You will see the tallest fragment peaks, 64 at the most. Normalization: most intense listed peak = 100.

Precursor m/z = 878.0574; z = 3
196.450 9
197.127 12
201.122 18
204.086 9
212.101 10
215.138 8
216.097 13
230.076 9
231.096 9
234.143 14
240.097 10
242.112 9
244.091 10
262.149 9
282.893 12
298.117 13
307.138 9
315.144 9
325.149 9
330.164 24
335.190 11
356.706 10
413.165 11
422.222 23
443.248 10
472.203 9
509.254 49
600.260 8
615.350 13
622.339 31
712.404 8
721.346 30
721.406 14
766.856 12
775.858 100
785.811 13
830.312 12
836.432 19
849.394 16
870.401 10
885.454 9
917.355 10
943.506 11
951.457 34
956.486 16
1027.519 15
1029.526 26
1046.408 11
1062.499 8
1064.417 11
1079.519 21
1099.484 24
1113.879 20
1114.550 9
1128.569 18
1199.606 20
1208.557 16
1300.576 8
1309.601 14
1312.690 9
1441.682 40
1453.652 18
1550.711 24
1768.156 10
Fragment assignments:
m/z 234.14: y2 +SK
m/z 335.19: y3 +T
m/z 422.22: y4 +S
m/z 509.25: y5 +S
m/z 622.34: y6 +L
m/z 721.41: y7 +V
m/z 836.43: y8 +D
m/z 951.46: y9 +D
m/z 1079.52: y10 +Q
m/z 1208.56: y11 +E
m/z 1309.60: y12 +T
m/z 1453.65: y14 +GS
m/z 1550.71: y15 +P
m/z 775.86: y15^2+
m/z 849.39: y16^2+ +F
m/z 1062.50: y10-NH3
m/z 766.86: y15-H2O^2+
m/z 917.36: b11-H2O
m/z 1064.42: b12-H2O
m/z 201.12: int. LS
m/z 216.10: int. SQ
m/z 230.08: int. DGG
m/z 231.10: int. TE
m/z 242.11: int. PGS
m/z 244.09: int. QD
m/z 472.20: int. PGSTE
m/z 600.26: int. PGSTEQ
Proposed peptide: GSQDGGSTSSAFPGSTEQDDVLSSTSK (99%)
Mods: none; Chemical formula: C105H166N30O49; Calculated monoisotopic mass: 2631.1420 Da; Precursor error: +3.2 ppm; Observed mass: 2631.150 Da; Order not shown by the fragments: G1-A11, G14-S15, S26-K27

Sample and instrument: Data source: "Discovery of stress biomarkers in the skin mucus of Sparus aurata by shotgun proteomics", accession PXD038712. Material from Sparus aurata was analysed. Conditions of this sample: material: skin mucus; treatment: hypoxia. The peptides come from proteins digested with trypsin. The instrument in this experiment was Q Exactive.